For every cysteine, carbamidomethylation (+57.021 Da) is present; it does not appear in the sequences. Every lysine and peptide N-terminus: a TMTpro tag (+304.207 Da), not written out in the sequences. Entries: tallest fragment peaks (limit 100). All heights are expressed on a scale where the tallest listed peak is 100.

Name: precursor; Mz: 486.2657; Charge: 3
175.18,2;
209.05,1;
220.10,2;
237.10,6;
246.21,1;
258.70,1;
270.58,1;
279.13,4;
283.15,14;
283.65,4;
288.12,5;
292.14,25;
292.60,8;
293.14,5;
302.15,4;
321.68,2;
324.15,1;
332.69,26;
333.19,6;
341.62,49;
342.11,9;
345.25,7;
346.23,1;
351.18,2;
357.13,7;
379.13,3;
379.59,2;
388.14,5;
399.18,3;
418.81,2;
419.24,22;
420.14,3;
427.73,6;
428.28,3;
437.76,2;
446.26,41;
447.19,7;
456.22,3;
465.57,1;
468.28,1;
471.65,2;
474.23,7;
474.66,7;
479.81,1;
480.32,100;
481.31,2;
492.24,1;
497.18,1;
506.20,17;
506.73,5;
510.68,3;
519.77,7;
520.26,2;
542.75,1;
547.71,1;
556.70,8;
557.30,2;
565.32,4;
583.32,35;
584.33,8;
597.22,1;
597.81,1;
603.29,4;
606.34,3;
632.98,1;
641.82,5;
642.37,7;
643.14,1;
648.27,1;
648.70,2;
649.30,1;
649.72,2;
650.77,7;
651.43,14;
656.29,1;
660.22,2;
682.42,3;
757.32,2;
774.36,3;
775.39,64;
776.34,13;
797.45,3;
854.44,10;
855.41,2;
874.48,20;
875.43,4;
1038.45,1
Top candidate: NPSGDVHTVAR
Confidence in the match: very strong, 99%
PTMs: only the fixed ones
Chemical formula: C55[13C]7H102N18[15N]2O20
Error: -0.1 ppm
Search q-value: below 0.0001
Protein: Cytochrome (KY5_7053c, A0A291QK38)
Neutral mass: 1455.775 Da
Order not shown by the fragments: P2-S3
Fragment assignments:
175.18 → y1
283.15 → y5-H2O²⁺
292.14 → y5²⁺
332.69 → y6-H2O²⁺
341.62 → y6²⁺
345.25 → y3
399.18 → y7²⁺
419.24 → b1
420.14 → b1+i
427.73 → y8²⁺
446.26 → y4
447.19 → y4+i
480.32 → precursor-H2O³⁺
506.20 → b7²⁺
519.77 → y10²⁺
556.70 → b8²⁺
565.32 → y5-H2O
583.32 → y5
584.33 → y5+i
603.29 → b3
606.34 → b9²⁺
641.82 → b10²⁺
682.42 → y6
775.39 → b5
776.34 → b5+i
797.45 → y7
854.44 → y8
855.41 → y8+i
874.48 → b6
875.43 → b6+i

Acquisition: The material is from Streptomyces formicae. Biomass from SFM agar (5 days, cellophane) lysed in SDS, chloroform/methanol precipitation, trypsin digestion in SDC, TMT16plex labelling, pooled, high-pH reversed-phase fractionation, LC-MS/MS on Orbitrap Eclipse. Conditions of this sample: material: whole-cell biomass; medium: SFM agar; time: 5 days growth. The digest was prepared with trypsin. Fragment spectra were generated by CID and measured on Orbitrap Eclipse. Low-resolution MS/MS; allow 0.5 m/z on fragment masses.